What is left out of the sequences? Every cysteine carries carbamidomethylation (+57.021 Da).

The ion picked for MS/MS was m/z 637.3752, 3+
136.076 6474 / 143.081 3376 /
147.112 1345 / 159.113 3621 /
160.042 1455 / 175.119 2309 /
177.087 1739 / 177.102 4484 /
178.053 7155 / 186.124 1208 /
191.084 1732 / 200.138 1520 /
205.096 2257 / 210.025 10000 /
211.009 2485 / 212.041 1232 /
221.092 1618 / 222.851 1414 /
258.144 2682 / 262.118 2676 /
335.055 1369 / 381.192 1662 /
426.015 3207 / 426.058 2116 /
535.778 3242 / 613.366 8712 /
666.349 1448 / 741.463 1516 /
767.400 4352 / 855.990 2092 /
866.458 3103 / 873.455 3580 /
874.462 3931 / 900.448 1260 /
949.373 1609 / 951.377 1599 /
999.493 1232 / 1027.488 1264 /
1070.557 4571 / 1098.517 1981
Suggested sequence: AKESAKDIINVKPLIDR
Chance of being right: 90%
Runners-up: none close
Modified residues: none; Chemical formula: C84H148N24O26; Calculated monoisotopic mass: 1909.0997 Da; Explained intensity: 14%; Bond coverage: 4 of 16; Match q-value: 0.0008; Order taken from the database: A1-K2, E3-V11, P13-D16
Labelled peaks: y1 (175.119); y5 (613.366); y6 (741.463); y15^2+ (855.990); b2 (200.138)

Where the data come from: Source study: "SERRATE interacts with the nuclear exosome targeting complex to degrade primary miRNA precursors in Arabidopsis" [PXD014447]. Source species: Arabidopsis thaliana. Peptides were produced with trypsin as the protease. Measured on Q Exactive.